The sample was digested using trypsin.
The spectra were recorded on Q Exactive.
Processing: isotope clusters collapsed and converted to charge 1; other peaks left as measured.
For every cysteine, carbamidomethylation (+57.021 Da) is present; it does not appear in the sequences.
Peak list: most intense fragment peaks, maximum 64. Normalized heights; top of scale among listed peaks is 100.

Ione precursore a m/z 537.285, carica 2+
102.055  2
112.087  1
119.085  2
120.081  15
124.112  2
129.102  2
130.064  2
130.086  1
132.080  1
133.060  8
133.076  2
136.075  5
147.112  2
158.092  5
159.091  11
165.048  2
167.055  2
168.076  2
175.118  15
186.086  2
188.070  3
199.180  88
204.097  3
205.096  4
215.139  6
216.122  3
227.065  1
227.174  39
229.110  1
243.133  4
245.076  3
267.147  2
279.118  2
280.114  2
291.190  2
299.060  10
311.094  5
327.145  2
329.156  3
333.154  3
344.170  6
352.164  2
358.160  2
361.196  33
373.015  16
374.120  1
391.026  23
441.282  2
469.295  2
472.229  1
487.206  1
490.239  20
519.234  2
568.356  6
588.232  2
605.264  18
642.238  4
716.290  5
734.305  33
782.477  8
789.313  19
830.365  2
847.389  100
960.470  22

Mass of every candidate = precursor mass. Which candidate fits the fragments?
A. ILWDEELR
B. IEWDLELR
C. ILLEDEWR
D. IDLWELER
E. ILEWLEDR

Final answer: C, ILLEDEWR.

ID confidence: confident
Fragment annotation: [(847.389, "y6"), (199.180, "a2"), (227.174, "b2"), (734.305, "y5"), (361.196, "y2"), (960.470, "y7"), (490.239, "y3"), (605.264, "y4"), (175.118, "y1"), (159.091, "immonium W"), (215.139, "int(LE-CO)"), (344.170, "y2-NH3"), (716.290, "y5-H2O"), (158.092, "y1-NH3"), (243.133, "int(LE)"), (245.076, "int(ED)"), (588.232, "y4-NH3"), (102.055, "immonium E"), (358.160, "int(LED)"), (830.365, "y6-NH3"), (469.295, "b4"), (112.087, "immonium R-NH3"), (227.065, "int(ED-H2O)"), (472.229, "y3-H2O"), (374.120, "int(EDE)")]